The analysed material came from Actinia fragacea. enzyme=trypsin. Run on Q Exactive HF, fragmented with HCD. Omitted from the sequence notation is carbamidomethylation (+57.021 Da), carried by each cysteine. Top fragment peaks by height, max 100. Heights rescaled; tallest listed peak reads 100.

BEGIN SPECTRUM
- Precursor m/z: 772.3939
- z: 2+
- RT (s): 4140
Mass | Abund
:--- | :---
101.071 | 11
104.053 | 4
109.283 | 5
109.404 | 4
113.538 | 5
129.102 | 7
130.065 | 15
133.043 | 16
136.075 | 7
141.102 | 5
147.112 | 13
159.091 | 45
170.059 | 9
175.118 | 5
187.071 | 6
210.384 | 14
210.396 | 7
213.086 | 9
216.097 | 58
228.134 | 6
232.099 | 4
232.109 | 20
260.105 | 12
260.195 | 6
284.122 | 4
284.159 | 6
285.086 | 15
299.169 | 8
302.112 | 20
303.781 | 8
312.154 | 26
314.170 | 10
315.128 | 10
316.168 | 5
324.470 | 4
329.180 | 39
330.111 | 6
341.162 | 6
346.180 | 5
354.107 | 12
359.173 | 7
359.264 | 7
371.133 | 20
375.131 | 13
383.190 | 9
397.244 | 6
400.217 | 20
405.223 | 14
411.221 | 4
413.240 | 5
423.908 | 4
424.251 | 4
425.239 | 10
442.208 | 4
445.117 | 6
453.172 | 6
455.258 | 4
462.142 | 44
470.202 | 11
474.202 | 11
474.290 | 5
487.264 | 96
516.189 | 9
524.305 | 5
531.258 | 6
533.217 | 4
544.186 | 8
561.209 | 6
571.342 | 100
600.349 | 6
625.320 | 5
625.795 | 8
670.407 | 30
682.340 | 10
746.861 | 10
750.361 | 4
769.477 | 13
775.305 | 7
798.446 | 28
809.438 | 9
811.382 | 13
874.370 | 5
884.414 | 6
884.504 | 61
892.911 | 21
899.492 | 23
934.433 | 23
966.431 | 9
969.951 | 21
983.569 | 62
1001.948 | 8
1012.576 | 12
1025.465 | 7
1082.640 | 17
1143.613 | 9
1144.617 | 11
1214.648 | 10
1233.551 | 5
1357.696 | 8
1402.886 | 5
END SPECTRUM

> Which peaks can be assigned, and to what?
y_1 at 147.112, y_2 at 260.195, y_3 at 359.264, y_4 at 474.290, y_5 at 571.342, y_6 at 670.407, y_7 at 769.477, y_8 at 884.504, y_9 at 983.569, y_10 at 1082.640, y_12 at 1357.696, b_2 at 302.112, b_3 at 462.142, b_4 at 561.209, b_6 at 775.305, b_7 at 874.370, y_1-H2O at 129.102, a_4 at 533.217, internal VPD at 312.154, internal VVD at 314.170, internal CVV at 359.173, internal DCV at 375.131, internal DVVP at 411.221, internal VVDV at 413.240, internal PDVI at 425.239, internal DCVV at 474.202, C(cam) immonium at 133.043, W immonium at 159.091

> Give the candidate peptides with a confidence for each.
1) WDCVVDVVPDVIK	confident